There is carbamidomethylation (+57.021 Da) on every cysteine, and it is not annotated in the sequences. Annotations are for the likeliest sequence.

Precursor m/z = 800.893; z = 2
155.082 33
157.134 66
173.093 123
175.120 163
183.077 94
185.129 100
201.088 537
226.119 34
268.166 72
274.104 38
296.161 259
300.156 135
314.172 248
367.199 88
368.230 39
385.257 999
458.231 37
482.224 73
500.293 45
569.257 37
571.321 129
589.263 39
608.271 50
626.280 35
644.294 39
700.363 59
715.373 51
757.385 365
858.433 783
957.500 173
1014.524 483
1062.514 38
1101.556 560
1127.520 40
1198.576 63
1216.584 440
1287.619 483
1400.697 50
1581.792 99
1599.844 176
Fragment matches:
175.120 → y(1)
385.257 → y(3)
571.321 → y(5)
700.363 → y(6)
757.385 → y(7)
858.433 → y(8)
957.500 → y(9)
1014.524 → y(10)
1101.556 → y(11)
1216.584 → y(12)
1287.619 → y(13)
1400.697 → y(14)
201.088 → b(2)
314.172 → b(3)
644.294 → b(7)
368.230 → y(3)-NH3
1198.576 → y(12)-H2O
183.077 → b(2)-H2O
296.161 → b(3)-H2O
367.199 → b(4)-H2O
482.224 → b(5)-H2O
569.257 → b(6)-H2O
626.280 → b(7)-H2O
173.093 → a(2)
157.134 → internal-AL-CO
185.129 → internal-AL
274.104 → internal-ADS
300.156 → internal-LAD
Proposed sequence: EALADSGVTGEADPLR
Chance of being right: 99%
Next best: none
Modifications: none; Monoisotopic mass: 1599.7740 Da; Explained intensity: 90%; Bond coverage: 12 of 15; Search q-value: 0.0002; Species: Streptomyces rimosus; Residues whose order the peaks leave open: E1-A2, A12-D13, P14-L15

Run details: Sample organism: Streptomyces rimosus subsp. rimosus. Sample conditions: material: cells. Digestion of the proteins employed trypsin. Note that the instrument was Q Exactive HF. The peak lists were processed by MaxQuant, which moves fragments of known charge to their 1+ m/z.